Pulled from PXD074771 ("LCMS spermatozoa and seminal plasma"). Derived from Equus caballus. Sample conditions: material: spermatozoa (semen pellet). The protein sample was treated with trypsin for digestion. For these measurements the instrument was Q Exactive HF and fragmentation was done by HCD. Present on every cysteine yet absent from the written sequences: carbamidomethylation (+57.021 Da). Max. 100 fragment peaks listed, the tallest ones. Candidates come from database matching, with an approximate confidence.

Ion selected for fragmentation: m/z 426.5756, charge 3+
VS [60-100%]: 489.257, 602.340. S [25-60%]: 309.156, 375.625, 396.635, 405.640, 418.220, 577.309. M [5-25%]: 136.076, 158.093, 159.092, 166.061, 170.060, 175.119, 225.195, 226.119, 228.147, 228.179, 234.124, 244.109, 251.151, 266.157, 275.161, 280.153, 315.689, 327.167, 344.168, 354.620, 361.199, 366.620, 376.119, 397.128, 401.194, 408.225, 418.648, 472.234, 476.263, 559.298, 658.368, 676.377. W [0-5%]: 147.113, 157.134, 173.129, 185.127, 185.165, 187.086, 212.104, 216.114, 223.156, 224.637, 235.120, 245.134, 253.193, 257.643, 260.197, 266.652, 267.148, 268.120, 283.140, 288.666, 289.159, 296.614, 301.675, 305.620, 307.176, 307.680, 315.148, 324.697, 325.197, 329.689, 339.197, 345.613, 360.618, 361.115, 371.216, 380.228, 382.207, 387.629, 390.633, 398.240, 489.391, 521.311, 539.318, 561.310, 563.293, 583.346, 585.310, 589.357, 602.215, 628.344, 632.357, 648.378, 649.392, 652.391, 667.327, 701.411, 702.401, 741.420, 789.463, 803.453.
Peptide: IHPQTVIAGWR (99%)
PTMs: none
Formula: C59H92N18O14
Monoisotopic mass: 1276.7040 Da
Error: +0.7 ppm
Explained intensity: 60%
Cleavages seen: 8 of 10
Taxon: Equus caballus
Measured neutral mass: 1276.705 Da
Order not shown by the fragments: I1-H2, P3-Q4
Fragment assignments:
489.257	y(4)
602.340	y(5)
418.220	y(3)
577.309	b(5)
309.156	int. PQT-H2O
559.298	b(5)-H2O
327.167	int. PQT
251.151	b(2)
676.377	b(6)
175.119	y(1)
658.368	b(6)-H2O
159.092	W immonium
476.263	b(4)
280.153	b(5)-H2O++
226.119	int. PQ
344.168	y(2)-NH3
472.234	y(4)-NH3
158.093	y(1)-NH3
401.194	y(3)-NH3
361.199	y(2)
244.109	int. GW
289.159	b(5)++
157.134	int. IA-CO
235.120	int. HP
216.114	int. GW-CO
701.411	y(6)
585.310	y(5)-NH3
223.156	a(2)
301.675	y(5)++
789.463	b(7)
539.318	int. PQTVI
329.689	b(6)-H2O++
185.127	int. IA
315.148	int. AGW
245.134	y(4)++